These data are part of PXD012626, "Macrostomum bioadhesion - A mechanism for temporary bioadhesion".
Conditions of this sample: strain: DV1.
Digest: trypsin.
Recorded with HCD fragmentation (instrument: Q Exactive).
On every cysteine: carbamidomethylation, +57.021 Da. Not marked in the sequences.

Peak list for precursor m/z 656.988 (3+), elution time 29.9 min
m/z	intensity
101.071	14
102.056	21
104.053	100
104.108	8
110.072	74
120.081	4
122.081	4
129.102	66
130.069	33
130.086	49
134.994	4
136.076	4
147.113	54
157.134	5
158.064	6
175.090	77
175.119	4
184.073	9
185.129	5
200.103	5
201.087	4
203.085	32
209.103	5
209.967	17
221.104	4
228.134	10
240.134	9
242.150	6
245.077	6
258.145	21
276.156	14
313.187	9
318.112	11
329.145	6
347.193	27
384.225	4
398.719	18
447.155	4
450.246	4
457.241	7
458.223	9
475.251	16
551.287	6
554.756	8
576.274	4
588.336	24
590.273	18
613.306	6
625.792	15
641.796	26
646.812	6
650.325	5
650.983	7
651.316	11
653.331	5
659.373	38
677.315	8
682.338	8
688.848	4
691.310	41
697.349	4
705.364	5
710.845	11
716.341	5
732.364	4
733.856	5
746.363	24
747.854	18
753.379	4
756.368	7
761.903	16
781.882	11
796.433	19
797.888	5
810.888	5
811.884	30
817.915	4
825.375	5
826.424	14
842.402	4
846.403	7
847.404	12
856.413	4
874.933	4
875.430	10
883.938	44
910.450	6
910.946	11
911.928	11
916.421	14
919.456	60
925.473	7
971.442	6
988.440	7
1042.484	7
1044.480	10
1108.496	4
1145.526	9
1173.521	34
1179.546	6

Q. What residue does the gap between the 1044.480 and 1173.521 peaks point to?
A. Gap 129.041: glutamate (E), residue mass 129.043.

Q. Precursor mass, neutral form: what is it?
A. Computed: 1967.942 Da. Method: (m/z − 1.00728) × 3.

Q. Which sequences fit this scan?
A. MADELRAEQEHALQAEK (99%)

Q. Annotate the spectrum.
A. [(101.071, "imm. Q"), (102.056, "imm. E"), (104.053, "imm. M"), (110.072, "imm. H"), (129.102, "y1-18"), (130.069, "y2-17^2"), (130.086, "y1-17"), (147.113, "y1"), (157.134, "int AL-28"), (175.090, "a2"), (185.129, "int AL"), (200.103, "int QA"), (201.087, "int AE"), (203.085, "b2"), (209.103, "int HA"), (242.150, "int LQ"), (245.077, "int DE"), (258.145, "y2-18"), (276.156, "y2"), (313.187, "int ALQ"), (318.112, "b3"), (329.145, "int AEQ"), (347.193, "y3"), (384.225, "int ALQA"), (398.719, "y7^2"), (447.155, "b4"), (450.246, "int HALQ"), (457.241, "y4-18"), (458.223, "y4-17"), (475.251, "y4"), (551.287, "y14^3"), (588.336, "y5"), (613.306, "y16^3"), (650.983, "p-18^3"), (651.316, "p-17^3"), (659.373, "y6"), (691.310, "b12^2"), (705.364, "y12^2"), (716.341, "b6"), (747.854, "b13^2"), (761.903, "y13^2"), (796.433, "y7"), (811.884, "b14^2"), (817.915, "y14-17^2"), (826.424, "y14^2"), (847.404, "b15^2"), (874.933, "y15-18^2"), (875.430, "y15-17^2"), (883.938, "y15^2"), (910.450, "y16-18^2"), (910.946, "y16-17^2"), (911.928, "b16^2"), (916.421, "b8"), (919.456, "y16^2"), (925.473, "y8"), (1044.480, "b9"), (1145.526, "a10"), (1173.521, "b10")]